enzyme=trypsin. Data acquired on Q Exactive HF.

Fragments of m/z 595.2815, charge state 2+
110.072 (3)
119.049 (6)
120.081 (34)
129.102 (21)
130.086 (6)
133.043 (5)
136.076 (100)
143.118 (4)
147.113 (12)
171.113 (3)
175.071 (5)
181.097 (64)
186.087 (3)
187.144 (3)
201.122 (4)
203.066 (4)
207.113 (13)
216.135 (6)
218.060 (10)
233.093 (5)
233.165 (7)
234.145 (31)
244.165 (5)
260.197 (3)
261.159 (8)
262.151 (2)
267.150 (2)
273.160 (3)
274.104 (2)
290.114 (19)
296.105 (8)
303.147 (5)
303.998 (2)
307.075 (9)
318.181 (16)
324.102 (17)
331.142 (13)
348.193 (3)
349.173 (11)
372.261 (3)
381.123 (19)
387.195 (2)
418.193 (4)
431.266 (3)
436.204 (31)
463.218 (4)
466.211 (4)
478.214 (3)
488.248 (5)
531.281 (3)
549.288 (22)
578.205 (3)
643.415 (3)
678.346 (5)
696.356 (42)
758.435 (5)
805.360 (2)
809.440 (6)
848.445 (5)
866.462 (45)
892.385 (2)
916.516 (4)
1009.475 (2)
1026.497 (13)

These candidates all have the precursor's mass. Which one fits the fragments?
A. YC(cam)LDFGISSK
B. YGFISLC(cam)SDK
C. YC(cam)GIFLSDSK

YC(cam)GIFLSDSK, choice C. How many b and y ions does each candidate match? 5 for A, 3 for B and 11 for C.

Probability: 99%
What each peak is:
120.081 imm F
129.102 y1-H2O
130.086 y1-NH3
133.043 imm C(cam)
136.076 imm Y
143.118 int GI-CO
147.113 y1
171.113 int GI
175.071 int SD-CO
201.122 int LS
203.066 int SD
216.135 y2-H2O
218.060 int C(cam)G
233.165 int IF-CO
234.145 y2
261.159 int IF
296.105 a2
318.181 int GIF
324.102 b2
331.142 int C(cam)GI
348.193 int FLS
349.173 y3
381.123 b3
418.193 y4-H2O
431.266 int GIFL
436.204 y4
463.218 int FLSD
478.214 int C(cam)GIF
531.281 y5-H2O
549.288 y5
678.346 y6-H2O
696.356 y6
809.440 y7
848.445 y8-H2O
866.462 y8
1009.475 y9-NH3
1026.497 y9